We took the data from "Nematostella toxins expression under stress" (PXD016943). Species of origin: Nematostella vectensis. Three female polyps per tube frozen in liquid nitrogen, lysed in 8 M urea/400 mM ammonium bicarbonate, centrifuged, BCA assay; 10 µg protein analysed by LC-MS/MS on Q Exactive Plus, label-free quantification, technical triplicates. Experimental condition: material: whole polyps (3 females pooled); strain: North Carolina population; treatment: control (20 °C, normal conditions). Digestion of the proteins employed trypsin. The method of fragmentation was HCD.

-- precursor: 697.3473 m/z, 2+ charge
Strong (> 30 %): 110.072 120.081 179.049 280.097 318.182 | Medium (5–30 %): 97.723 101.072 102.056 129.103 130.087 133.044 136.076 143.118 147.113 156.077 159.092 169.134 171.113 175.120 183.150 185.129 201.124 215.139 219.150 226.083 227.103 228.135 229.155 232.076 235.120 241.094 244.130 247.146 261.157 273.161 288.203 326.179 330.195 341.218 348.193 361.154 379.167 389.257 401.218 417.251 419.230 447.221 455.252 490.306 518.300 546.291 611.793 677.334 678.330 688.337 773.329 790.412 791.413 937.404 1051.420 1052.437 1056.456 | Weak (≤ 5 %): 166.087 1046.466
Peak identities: 102.056 (immonium E); 110.072 (immonium H); 120.081 (immonium F); 156.077 (y1); 235.120 (b2); 318.182 (int(FGL)); 326.179 (y3); 330.195 (b3-H2O); 447.221 (int(EFGL)); 688.337 (precursor-H2O++); 1046.466 (y9)
Possible sequences:
- HPLDSIEEFGLH | 25%
- another sequence or form | 75%
Measured neutral mass: 1392.680 Da